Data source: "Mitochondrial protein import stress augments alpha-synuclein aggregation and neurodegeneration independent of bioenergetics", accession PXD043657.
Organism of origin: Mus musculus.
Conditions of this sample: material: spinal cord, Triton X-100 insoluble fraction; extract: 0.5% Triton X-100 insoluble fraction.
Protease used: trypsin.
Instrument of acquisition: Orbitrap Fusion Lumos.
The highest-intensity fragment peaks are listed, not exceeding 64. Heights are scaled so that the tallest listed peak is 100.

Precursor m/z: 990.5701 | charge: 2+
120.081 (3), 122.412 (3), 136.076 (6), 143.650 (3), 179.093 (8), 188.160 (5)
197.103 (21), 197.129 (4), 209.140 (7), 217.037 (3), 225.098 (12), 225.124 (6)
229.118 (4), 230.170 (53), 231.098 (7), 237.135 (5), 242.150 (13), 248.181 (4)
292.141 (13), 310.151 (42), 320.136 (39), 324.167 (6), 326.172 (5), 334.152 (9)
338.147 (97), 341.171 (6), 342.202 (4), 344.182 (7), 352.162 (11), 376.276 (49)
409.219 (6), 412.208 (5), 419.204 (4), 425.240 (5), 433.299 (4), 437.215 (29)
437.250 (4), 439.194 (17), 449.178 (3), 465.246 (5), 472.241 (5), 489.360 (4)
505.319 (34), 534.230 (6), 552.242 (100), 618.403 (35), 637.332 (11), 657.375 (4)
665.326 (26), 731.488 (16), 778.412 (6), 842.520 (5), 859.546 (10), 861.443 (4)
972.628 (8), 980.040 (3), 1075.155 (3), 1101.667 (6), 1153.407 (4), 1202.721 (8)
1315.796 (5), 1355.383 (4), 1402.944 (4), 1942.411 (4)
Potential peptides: {"(ac)-ASHVDLLTELQLLEK(tmt)": "almost certain"}
Modifications: acetylation on the N-terminus and a TMT 6/10/11-plex tag on K15
Elemental formula: C86[13C]4H151N20[15N]O28
Calculated mass: 1979.1142 Da
Intensity explained: 86%
Bonds covered: 12 of 14
Protein match: Protein phosphatase 1 regulatory inhibitor subunit 16B (Ppp1r16b, Q8VHQ3)
Location: 2-16
Species: Mus musculus
Neutral mass: 1979.126 Da
Order taken from the database: A1-H3
Peak assignments: 197.103 = int SH-CO; 209.140 = int HV-CO; 225.098 = int SH; 229.118 = int DL; 230.170 = cleaved tag; 231.098 = int TE; 237.135 = int HV; 242.150 = int LQ; 310.151 = a3; 320.136 = b3-H2O; 324.167 = int SHV; 326.172 = int LTE-H2O; 338.147 = b3; 342.202 = int DLL; 344.182 = int LTE; 352.162 = int HVD; 376.276 = y1; 409.219 = a4; 419.204 = b4-H2O; 437.215 = b4; 439.194 = int SHVD; 465.246 = int HVDL; 472.241 = int TELQ; 505.319 = y2; 534.230 = b5-H2O; 552.242 = b5; 618.403 = y3; 637.332 = a6; 665.326 = b6; 731.488 = y4; 778.412 = b7; 842.520 = y5-NH3; 859.546 = y5; 861.443 = b8-H2O; 972.628 = y6; 1101.667 = y7; 1202.721 = y8; 1315.796 = y9